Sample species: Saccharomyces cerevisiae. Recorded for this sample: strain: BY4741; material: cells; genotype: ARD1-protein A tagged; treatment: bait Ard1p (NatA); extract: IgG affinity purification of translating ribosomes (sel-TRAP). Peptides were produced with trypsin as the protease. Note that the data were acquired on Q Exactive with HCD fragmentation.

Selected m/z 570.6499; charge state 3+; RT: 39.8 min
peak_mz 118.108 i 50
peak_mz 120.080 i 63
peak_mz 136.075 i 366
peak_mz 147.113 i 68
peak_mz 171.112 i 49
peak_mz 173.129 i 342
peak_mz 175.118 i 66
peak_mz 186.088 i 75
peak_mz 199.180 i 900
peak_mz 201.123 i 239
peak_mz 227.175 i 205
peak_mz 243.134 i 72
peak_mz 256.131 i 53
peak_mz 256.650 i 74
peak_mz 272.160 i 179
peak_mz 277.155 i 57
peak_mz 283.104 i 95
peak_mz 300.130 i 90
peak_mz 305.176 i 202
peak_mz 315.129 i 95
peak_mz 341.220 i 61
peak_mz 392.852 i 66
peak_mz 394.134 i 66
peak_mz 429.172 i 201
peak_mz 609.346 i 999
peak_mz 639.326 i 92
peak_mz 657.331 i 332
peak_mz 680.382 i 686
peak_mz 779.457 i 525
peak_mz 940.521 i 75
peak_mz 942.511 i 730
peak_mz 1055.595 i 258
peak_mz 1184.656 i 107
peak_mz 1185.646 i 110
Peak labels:
Y immonium	136.075
int VA	171.112
int LS-CO	173.129
y1	175.118
int GQ	186.088
a2	199.180
int LS	201.123
b2	227.175
int EI	243.134
y4++	256.650
int IY	277.155
int NGQ	300.130
y5++	305.176
int GQE	315.129
b3	341.220
int NGQE	429.172
y5	609.346
y6	680.382
y7	779.457
y8	942.511
y9	1055.595
y10	1184.656
Possible peptides: {"LLNGQEIYVAPHLSR": "very strong, 99%"}
PTMs: none
Theoretical neutral mass: 1708.9261 Da
Intensity explained: 84%
Cleavages seen: 10 of 14
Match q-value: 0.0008
Protein: Polyadenylate-binding protein, cytoplasmic and nuclear (PAB1, P04147)
Residues: 190-204
Peptide ends: one end was not made by the enzyme
Residues the ladder does not order: G4-Q5, H12-S14